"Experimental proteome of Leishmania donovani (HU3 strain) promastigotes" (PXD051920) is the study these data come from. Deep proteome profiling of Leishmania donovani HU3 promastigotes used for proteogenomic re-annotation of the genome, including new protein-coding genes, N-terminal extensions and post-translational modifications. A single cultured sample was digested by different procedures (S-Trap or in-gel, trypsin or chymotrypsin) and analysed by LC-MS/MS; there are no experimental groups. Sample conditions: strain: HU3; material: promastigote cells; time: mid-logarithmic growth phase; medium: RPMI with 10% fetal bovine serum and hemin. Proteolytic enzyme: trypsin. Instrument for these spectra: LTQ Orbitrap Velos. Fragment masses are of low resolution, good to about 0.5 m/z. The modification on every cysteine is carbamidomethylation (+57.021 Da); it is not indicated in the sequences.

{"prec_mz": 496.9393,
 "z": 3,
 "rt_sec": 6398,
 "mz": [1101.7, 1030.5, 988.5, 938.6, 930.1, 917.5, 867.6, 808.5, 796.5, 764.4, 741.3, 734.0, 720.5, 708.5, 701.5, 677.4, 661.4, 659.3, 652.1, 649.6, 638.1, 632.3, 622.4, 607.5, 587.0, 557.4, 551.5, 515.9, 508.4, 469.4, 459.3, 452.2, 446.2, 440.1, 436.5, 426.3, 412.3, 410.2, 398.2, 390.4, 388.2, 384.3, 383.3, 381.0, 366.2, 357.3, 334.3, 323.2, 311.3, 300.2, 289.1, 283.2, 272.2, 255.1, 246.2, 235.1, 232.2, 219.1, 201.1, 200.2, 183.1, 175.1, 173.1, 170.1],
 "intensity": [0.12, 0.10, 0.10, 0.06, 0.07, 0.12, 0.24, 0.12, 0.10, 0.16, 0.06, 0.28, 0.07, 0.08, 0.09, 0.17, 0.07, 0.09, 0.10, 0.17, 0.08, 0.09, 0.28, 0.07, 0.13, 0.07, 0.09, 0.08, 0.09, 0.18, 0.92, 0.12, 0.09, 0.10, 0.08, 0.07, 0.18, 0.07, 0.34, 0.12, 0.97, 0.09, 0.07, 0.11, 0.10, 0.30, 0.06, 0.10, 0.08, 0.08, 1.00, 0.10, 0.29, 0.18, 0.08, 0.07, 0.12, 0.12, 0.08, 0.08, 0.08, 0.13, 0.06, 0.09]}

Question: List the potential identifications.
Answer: ITGHPTLFYAVGGR [very high, 99%]

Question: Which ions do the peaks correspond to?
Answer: y1+ = 175.1, y2+ = 232.2, b3+ = 272.2, y3+ = 289.1, y4+ = 388.2, y5+ = 459.3, b9++ = 515.9, b10++ = 551.5, y6+ = 622.4, y12++ = 638.1, b7+ = 720.5, b8+ = 867.6, b9+ = 1030.5, b10+ = 1101.7

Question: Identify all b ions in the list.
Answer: b3, b7, b8, b9 and b10.

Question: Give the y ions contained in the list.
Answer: y1, y2, y3, y4, y5, y6 and y12.

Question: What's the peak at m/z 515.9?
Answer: The peak at m/z 515.9 comes from b9++, that is, the first 9 residues (ITGHPTLFY), charge 2+.

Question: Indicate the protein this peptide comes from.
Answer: Hypothetical_protein_conserved (CGC20_16985, A0A504XVG4), residues 83 to 96; the same sequence is also encoded elsewhere (other genes: 2).